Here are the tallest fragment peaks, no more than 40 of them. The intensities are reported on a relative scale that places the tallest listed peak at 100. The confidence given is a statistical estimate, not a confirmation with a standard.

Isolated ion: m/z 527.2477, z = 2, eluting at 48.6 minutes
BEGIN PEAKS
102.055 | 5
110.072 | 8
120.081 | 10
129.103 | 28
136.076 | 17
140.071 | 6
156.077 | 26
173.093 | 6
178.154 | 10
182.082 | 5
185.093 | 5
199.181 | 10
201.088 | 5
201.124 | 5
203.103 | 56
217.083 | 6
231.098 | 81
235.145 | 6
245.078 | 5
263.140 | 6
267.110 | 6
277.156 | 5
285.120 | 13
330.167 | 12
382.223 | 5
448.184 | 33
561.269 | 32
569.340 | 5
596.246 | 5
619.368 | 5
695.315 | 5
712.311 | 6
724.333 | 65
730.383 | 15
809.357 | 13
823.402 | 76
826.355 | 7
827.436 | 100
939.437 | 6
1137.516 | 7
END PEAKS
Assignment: TEVYIYEH, probability 99%
Elemental formula: C49H68N10O16
Share of listed intensity explained: 61%
Source protein: 85/88 kDa calcium-independent phospholipase A2 (PLA2G6, O60733)
Taxon: Homo sapiens
Precursor neutral mass: 1052.481 Da
Fragment assignments: immonium E 102.055; immonium H 110.072; immonium Y 136.076; y1 156.077; a2 203.103; b2 231.098; internal VY-CO 235.145; internal VY 263.140; y2-H2O 267.110; internal YI 277.156; y2 285.120; b3 330.167; y3 448.184; y4 561.269; y5 724.333; y6 823.402

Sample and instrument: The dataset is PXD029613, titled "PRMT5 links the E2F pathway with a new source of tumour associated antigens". The sample under study is from Homo sapiens. Which protease was used? None; the peptides were measured undigested. Acquisition was done on Orbitrap Fusion Lumos.